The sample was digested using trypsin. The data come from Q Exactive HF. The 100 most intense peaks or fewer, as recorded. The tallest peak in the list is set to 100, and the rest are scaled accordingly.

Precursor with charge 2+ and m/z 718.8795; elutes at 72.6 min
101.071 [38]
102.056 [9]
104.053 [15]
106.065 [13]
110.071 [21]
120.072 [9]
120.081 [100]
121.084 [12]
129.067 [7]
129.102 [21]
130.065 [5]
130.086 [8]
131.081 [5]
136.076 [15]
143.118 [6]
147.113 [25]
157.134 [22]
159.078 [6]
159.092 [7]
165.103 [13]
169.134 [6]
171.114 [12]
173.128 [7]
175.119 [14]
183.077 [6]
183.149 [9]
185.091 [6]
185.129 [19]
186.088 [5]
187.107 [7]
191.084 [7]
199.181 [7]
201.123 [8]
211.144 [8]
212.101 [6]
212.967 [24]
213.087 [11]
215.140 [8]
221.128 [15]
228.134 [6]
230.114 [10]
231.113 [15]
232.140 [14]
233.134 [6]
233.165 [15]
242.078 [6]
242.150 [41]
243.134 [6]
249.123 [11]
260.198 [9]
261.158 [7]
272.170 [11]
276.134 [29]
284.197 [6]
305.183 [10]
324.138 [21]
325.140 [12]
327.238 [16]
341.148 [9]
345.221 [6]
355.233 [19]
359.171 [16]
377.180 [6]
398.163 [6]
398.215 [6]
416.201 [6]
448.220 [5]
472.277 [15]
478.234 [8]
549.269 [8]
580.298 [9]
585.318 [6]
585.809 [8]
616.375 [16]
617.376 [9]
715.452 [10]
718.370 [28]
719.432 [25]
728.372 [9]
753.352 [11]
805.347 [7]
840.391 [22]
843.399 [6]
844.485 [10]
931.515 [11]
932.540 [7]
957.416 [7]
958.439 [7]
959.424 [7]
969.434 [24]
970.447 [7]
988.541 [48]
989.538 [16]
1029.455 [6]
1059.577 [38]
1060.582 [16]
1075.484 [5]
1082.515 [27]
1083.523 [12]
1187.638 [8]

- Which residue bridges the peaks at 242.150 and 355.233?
  A residue mass of 113.084, that of leucine or isoleucine (L/I), matches the observed gap of 113.083.

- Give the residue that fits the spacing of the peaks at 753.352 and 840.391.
  The two peaks differ by 87.039; this matches serine (S), residue mass 87.032.

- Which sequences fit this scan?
  ALGLLESGFAAEMK - near certain, 99%

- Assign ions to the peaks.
  120.081 = immonium F; 242.150 = b3; 276.134 = internal GFA; 1082.515 = y10; 147.113 = y1; 969.434 = y9; 157.134 = a2; 840.391 = y8; 129.102 = y1-18; 355.233 = b4; 185.129 = b2; 327.238 = a4; 104.053 = immonium M; 121.084 = immonium F 13C; 1083.523 = y10 13C; 753.352 = y7; 102.056 = immonium E; 130.086 = y1-17; 549.269 = y5; 478.234 = y4; 284.197 = internal LGL; 377.180 = y7^2

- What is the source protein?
  Barttin CLCNK type accessory subunit beta (BSND, A0ABI0P5Y7), residues 79 to 92.

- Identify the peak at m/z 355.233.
  At m/z 355.233: b4, corresponding to the first 4 residues (ALGL), charge 1+.

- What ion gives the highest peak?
  Ion immonium F is the peak at m/z 120.081: the immonium ion of phenylalanine.